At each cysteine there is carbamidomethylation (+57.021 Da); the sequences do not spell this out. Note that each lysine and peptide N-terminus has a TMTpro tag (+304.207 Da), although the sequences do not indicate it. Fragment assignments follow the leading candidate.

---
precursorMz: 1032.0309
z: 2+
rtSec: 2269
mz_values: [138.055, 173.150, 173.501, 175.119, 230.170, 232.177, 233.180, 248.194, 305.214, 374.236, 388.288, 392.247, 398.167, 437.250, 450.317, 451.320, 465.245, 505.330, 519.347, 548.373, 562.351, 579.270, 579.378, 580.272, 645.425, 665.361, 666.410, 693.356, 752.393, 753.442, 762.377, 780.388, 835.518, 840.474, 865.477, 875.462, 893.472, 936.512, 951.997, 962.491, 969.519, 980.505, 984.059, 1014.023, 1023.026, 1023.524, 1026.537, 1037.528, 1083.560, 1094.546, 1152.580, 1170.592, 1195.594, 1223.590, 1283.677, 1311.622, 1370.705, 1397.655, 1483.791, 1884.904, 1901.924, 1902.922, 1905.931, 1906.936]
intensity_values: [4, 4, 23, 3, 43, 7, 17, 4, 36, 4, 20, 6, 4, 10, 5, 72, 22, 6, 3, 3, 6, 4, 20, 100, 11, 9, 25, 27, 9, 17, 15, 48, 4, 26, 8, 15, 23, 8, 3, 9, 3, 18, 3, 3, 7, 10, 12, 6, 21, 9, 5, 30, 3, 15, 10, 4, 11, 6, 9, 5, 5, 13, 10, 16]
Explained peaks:
| m/z | ion |
|---|---|
| 451.320 | y_1 |
| 579.378 | y_2 |
| 666.410 | y_3 |
| 753.442 | y_4 |
| 840.474 | y_5 |
| 969.519 | y_6 |
| 1026.537 | y_7 |
| 1083.560 | y_8 |
| 1170.592 | y_9 |
| 1283.677 | y_10 |
| 1370.705 | y_11 |
| 1483.791 | y_12 |
| 465.245 | b_1 |
| 580.272 | b_2 |
| 693.356 | b_3 |
| 780.388 | b_4 |
| 893.472 | b_5 |
| 980.505 | b_6 |
| 1037.528 | b_7 |
| 1094.546 | b_8 |
| 1223.590 | b_9 |
| 1397.655 | b_11 |
| 562.351 | y_2-NH3 |
| 1152.580 | y_9-H2O |
| 762.377 | b_4-H2O |
| 875.462 | b_5-H2O |
| 962.491 | b_6-H2O |
| 437.250 | a_1 |
| 665.361 | a_3 |
| 752.393 | a_4 |
| 865.477 | a_5 |
| 1195.594 | a_9 |
| 1023.026 | p-H2O++ |
| 1023.524 | p-NH3++ |
| 305.214 | tag ion |
Proposed peptide: CDLSLSGGESSSQK
Estimated probability: 99%
Could also be: -
Modifications: only the fixed ones
Elemental formula: C72[13C]14H145N19[15N]4O32S
Error: -1.2 ppm
Matched intensity: 73%
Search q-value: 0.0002
Protein match: Damage-control phosphatase ARMT1 (Armt1, Q6AYT5)
Protein positions: 193-206
Organism: Rattus norvegicus
Precursor neutral mass: 2062.047 Da
Residues the ladder does not order: none

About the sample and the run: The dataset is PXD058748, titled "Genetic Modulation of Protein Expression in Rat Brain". Material from Rattus norvegicus was analysed. Recorded for this sample: material: whole brain. Protease: trypsin. How were the spectra acquired? On Orbitrap Fusion, using HCD.